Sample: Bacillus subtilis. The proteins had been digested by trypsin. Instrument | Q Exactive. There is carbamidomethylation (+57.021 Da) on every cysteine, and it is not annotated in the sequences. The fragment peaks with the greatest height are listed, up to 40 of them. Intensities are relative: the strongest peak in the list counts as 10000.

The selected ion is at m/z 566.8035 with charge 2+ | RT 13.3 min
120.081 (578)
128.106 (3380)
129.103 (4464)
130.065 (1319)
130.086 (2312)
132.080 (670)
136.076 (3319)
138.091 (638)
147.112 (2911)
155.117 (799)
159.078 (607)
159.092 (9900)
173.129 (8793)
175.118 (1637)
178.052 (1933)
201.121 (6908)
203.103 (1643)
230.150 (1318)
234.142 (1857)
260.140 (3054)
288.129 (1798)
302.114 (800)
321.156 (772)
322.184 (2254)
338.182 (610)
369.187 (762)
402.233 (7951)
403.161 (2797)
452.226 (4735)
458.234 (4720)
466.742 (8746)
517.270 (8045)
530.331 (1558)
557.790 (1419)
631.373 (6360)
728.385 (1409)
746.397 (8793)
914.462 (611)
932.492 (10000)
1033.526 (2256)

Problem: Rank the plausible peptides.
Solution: VTWN[+0.9840]TKPASK
Confidence in the match: very strong

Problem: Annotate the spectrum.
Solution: 129.103 (y1-H2O), 130.086 (y1-NH3), 147.112 (y1), 159.092 (imm(W)), 173.129 (a2), 201.121 (b2), 230.150 (TK internal), 234.142 (y2), 302.114 (WN[+0.9840] internal), 369.187 (b3-H2O), 402.233 (y4), 403.161 (TWN[+0.9840] internal), 458.234 (y8-NH3++), 466.742 (y8++), 517.270 (y9++), 530.331 (y5), 557.790 (precursor-H2O++), 631.373 (y6), 728.385 (y7-H2O), 746.397 (y7), 914.462 (y8-H2O), 932.492 (y8), 1033.526 (y9)

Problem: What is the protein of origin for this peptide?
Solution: tRNA nuclease WapA (wapA, Q07833), residues 412 to 421.

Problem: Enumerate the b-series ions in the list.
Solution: b2.

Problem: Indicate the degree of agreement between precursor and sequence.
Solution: The m/z calculates to 566.8035, so the error is 0.0 ppm.